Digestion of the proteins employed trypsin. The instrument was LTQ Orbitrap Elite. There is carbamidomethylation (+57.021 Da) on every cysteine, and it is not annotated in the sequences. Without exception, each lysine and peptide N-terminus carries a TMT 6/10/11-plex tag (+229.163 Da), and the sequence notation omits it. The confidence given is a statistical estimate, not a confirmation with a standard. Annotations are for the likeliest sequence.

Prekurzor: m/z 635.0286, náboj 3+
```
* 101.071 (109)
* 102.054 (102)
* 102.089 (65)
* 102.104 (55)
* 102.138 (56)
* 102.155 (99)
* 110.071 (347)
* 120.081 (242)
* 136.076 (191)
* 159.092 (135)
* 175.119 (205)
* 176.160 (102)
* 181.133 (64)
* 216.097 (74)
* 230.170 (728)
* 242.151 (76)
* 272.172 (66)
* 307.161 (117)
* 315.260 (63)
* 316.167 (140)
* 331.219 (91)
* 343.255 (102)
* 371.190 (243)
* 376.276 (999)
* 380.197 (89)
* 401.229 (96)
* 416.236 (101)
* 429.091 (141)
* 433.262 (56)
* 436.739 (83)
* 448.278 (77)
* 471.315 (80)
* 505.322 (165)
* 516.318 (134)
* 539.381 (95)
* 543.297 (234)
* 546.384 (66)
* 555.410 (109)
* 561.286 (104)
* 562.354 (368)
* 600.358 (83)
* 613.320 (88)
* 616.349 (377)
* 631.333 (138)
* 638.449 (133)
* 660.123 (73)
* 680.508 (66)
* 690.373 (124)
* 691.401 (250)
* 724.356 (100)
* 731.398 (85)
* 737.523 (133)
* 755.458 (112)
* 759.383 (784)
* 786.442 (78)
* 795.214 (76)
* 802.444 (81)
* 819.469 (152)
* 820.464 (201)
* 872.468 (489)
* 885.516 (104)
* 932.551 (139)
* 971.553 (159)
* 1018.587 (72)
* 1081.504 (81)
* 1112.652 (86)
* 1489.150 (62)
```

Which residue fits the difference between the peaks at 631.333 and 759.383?
With a residue mass of 128.059, glutamine (Q) matches the gap of 128.050.

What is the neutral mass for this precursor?
(m/z − 1.00728) × 3 = 1902.064 Da.

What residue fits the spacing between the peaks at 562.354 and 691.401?
The separation is 129.047, consistent with glutamate (E) at residue mass 129.043.

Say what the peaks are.
376.276 = y1 +K, 562.354 = y2 +W, 691.401 = y3 +E, 819.469 = y4 +Q, 932.551 = y5 +L, 516.318 = y6^2 +V, 416.236 = b2 +DA, 631.333 = b4 +QS, 759.383 = b5 +Q, 872.468 = b6 +L, 971.553 = b7 +V, 802.444 = y4-NH3, 401.229 = y4-H2O^2, 613.320 = b4-H2O, 101.071 = Imm-Q, 102.054 = Imm-E, 159.092 = Imm-W, 230.170 = cleaved tag

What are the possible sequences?
DAQSQLVLQEWK
Confidence: 99%
Other candidates: none found

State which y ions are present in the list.
y1, y2, y3, y4, y5 and y6.

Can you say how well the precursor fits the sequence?
Theory gives m/z 635.0278; the error is then +1.2 ppm.

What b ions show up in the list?
b2, b4, b5, b6 and b7.